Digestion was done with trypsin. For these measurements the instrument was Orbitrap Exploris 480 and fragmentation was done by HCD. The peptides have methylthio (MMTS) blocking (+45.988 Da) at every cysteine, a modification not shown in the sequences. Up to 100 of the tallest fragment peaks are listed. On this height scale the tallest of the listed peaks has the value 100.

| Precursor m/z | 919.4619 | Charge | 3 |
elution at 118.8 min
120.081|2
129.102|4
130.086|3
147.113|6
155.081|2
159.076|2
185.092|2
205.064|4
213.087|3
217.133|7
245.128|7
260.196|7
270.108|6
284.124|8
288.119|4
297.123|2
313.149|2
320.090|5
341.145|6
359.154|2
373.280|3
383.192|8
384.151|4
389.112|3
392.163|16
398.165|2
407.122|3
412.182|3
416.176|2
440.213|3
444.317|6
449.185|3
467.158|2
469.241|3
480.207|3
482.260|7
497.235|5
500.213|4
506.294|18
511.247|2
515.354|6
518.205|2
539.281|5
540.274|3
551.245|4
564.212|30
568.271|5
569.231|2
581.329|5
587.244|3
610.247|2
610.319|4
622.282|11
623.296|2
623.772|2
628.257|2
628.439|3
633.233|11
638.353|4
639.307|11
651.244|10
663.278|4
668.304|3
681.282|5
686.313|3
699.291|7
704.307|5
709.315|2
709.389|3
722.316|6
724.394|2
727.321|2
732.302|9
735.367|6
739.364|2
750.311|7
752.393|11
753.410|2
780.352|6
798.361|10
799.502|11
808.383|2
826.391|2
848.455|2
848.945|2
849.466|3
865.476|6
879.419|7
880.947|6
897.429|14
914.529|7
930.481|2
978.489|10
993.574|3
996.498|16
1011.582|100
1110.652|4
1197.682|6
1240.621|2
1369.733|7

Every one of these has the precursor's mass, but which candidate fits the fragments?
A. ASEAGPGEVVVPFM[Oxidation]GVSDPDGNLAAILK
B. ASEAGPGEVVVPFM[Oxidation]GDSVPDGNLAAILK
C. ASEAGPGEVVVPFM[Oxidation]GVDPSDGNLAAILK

Chosen: B (ASEAGPGEVVVPFM[Oxidation]GDSVPDGNLAAILK). Matched b and y fragment ions: 22 for A, 24 for B and 20 for C.

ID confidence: very high
Fragment matches:
147.113	y1+
260.196	y2+
373.280	y3+
444.317	y4+
515.354	y5+
628.439	y6+
799.502	y8+
914.529	y9+
1011.582	y10+
506.294	y10++
1110.652	y11+
1197.682	y12+
1369.733	y14+
880.947	y17++
930.481	y18++
159.076	b2+
288.119	b3+
359.154	b4+
416.176	b5+
699.291	b8+
798.361	b9+
897.429	b10+
996.498	b11+
1240.621	b13+
129.102	y1-H2O+
130.086	y1-NH3+
993.574	y10-H2O+
848.945	y17-CH4SO++
270.108	b3-H2O+
341.145	b4-H2O+
398.165	b5-H2O+
681.282	b8-H2O+
780.352	b9-H2O+
879.419	b10-H2O+
978.489	b11-H2O+
155.081	internal GP
185.092	internal PD-CO
205.064	internal M[Oxidation]G
213.087	internal PD
217.133	internal PF-CO
245.128	internal PF
284.124	internal PGE
320.090	internal M[Oxidation]GD
383.192	internal PGEV
384.151	internal PDGN
392.163	internal PFM[Oxidation]
407.122	internal M[Oxidation]GDS
449.185	internal PFM[Oxidation]G
467.158	internal FM[Oxidation]GD
482.260	internal PGEVV
497.235	internal PDGNL
564.212	internal PFM[Oxidation]GD
568.271	internal PDGNLA
581.329	internal PGEVVV
651.244	internal PFM[Oxidation]GDS
120.081	Imm-F